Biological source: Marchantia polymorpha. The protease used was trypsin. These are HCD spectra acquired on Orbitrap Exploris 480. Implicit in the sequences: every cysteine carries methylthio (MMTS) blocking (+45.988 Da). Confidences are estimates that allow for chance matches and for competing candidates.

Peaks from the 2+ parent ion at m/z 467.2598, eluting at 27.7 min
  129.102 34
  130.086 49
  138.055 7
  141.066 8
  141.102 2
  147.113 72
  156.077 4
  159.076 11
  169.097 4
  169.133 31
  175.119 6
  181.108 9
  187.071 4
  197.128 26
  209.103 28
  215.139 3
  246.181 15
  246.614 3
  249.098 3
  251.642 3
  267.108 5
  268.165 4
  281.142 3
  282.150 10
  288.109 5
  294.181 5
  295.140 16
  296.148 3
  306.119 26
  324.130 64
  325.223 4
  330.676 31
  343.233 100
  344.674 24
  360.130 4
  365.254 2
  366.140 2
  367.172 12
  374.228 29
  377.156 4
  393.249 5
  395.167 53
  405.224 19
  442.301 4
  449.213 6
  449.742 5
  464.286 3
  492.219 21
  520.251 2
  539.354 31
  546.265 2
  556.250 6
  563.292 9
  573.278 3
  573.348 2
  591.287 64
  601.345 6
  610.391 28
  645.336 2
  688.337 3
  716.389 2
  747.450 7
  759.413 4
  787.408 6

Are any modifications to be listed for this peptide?
No, none.

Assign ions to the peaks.
129.102 [y1-H2O], 130.086 [y1-NH3], 141.102 [internal-AP-CO], 147.113 [y1], 159.076 [a2], 169.097 [internal-AP], 169.133 [internal-PV-CO], 181.108 [internal-HA-CO], 187.071 [b2], 197.128 [internal-PV], 209.103 [internal-HA], 246.181 [y2], 246.614 [b5²⁺], 249.098 [internal-EH-H2O], 267.108 [internal-EH], 268.165 [internal-APV], 294.181 [internal-PVP], 296.148 [b6²⁺], 306.119 [b3-H2O], 324.130 [b3], 325.223 [y3-H2O], 343.233 [y3], 344.674 [b7²⁺], 367.172 [a4], 374.228 [y7²⁺], 377.156 [b4-H2O], 393.249 [internal-PVPV], 395.167 [b4], 405.224 [internal-HAPV], 442.301 [y4], 492.219 [b5], 539.354 [y5], 563.292 [a6], 573.278 [b6-H2O], 591.287 [b6], 610.391 [y6], 688.337 [b7], 747.450 [y7], 759.413 [a8], 787.408 [b8]

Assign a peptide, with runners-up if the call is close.
- GEHAPVPVK: 99%

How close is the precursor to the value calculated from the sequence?
m/z (calc) = 467.2613; error = -3.1 ppm.

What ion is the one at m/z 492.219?
m/z 492.219: b5, the first 5 residues (GEHAP), charge 1+.

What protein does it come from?
Dihydrolipoyl dehydrogenase (AXG93_369s1030, A0A176VSI1), residues 566 to 574.